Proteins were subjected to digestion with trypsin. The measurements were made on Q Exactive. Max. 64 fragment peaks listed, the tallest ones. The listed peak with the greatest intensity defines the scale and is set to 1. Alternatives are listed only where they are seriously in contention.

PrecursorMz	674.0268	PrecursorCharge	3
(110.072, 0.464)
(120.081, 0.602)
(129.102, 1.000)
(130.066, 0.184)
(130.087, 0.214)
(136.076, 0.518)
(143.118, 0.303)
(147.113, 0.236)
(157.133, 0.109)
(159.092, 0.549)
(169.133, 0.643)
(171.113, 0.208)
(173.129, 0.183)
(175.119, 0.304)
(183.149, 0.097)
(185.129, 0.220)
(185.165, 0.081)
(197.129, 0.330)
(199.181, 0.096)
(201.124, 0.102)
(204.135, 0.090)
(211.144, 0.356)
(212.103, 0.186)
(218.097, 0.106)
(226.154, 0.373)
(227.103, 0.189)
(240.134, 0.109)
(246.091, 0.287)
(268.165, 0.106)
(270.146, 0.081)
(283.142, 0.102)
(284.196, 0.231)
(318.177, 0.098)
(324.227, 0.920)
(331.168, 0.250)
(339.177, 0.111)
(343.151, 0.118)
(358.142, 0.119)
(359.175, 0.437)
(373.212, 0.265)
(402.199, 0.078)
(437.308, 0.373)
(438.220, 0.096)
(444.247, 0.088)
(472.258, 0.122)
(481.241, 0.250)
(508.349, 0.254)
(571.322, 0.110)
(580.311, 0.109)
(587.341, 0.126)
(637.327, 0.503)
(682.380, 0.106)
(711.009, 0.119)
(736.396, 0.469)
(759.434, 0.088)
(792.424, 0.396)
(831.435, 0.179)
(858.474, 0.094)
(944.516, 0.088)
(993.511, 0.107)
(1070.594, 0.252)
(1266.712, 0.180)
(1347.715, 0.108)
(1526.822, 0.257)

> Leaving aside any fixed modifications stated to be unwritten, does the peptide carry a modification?
No modifications to list.

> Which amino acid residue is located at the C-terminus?
K = lysine.

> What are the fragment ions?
{"y(1) +K": 147.113, "y(2) +G": 204.135, "y(3) +N": 318.177, "y(4) +Y": 481.241, "y(5) +V": 580.311, "y(6) +G": 637.327, "y(7) +V": 736.396, "b(2) +NM": 246.091, "b(3) +I": 359.175, "b(4) +I": 472.258, "b(5) +V": 571.322, "y(1)-H2O": 129.102, "y(1)-NH3": 130.087, "y(18)-H2O 2+": 944.516, "a(2)": 218.097, "PEM internal": 358.142, "Y immonium": 136.076}

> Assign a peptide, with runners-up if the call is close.
#1 NMIIVPEMVGSIVGVYNGK: very strong

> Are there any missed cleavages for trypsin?
Count: 0.

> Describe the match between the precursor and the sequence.
m/z calculated: 674.0250. Resulting error: +2.6 ppm.

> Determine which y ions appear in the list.
y1, y2, y3, y4, y5, y6 and y7.

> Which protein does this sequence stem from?
40S ribosomal protein S15 (551644, A0A7M7TFW1), residues 84 to 102.